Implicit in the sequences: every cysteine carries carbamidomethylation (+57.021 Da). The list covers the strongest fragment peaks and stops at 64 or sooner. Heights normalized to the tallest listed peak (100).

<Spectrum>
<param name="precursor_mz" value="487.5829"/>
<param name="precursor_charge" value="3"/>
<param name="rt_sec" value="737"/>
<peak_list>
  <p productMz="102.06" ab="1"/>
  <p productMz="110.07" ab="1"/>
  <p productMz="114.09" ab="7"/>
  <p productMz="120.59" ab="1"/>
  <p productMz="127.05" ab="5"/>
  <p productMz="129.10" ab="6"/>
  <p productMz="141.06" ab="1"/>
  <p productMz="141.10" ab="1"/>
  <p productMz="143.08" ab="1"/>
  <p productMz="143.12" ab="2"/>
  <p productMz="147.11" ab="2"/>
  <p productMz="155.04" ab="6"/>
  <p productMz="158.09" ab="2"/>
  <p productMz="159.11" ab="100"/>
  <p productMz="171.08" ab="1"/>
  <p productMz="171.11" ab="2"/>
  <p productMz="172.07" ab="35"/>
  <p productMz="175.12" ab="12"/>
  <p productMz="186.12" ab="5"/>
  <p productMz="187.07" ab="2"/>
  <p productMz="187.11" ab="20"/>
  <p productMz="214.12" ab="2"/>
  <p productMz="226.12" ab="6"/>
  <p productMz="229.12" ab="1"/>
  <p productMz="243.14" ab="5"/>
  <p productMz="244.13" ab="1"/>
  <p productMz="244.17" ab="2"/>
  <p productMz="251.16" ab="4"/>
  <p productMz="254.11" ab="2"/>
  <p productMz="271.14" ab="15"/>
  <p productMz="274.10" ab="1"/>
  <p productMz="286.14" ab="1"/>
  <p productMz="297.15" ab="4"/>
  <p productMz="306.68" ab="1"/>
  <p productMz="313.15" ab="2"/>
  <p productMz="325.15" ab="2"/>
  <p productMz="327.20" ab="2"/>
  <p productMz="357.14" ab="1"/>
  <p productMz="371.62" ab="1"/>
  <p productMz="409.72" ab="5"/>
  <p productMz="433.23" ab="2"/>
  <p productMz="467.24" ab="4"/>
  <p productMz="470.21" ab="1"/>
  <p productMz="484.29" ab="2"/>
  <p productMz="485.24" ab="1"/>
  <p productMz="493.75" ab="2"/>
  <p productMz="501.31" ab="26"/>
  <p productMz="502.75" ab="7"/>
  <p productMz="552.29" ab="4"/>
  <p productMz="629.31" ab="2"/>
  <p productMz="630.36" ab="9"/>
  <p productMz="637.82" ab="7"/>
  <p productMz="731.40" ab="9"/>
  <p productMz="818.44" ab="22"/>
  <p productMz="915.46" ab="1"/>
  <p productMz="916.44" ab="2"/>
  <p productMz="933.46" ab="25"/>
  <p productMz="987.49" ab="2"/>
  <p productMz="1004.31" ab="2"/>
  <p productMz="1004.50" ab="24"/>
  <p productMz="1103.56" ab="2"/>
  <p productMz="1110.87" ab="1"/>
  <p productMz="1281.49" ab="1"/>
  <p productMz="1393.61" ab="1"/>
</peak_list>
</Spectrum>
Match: SVGNVADSTEPTKR
Match confidence: confident
Also possible: none close
Chemical formula: C59H101N19O24; Calculated monoisotopic mass: 1459.7267 Da; Precursor mass error: +0.1 ppm; Explained intensity: 85%; Backbone bonds with an ion: 10 of 13; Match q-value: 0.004; Specificity: one end was not made by the enzyme; Stretches of unproven order: S1-V2, P11-K13
Peak identities: y1+ at 175.12, y4+ at 501.31, y4++ at 251.16, y5+ at 630.36, y6+ at 731.40, y7+ at 818.44, y7++ at 409.72, y8+ at 933.46, y8++ at 467.24, y9+ at 1004.50, y9++ at 502.75, y10+ at 1103.56, y10++ at 552.29, y12++ at 637.82, b2+ at 187.11, b3+ at 244.13, y1-NH3+ at 158.09, y4-NH3+ at 484.29, y5-H2O++ at 306.68, y8-H2O+ at 915.46, y8-NH3+ at 916.44, y9-H2O++ at 493.75, y12-NH3++ at 629.31, b3-H2O+ at 226.12, a2+ at 159.11, int VA-CO at 143.12, int VA at 171.11, int GN at 172.07, int NV-CO at 186.12, int AD at 187.07, int NV at 214.12, int VGN at 271.14, int ADS at 274.10, int VAD at 286.14, int PTK at 327.20, E immonium at 102.06

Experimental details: The peptides come from proteins digested with trypsin. Tandem mass spectra were obtained on Q Exactive.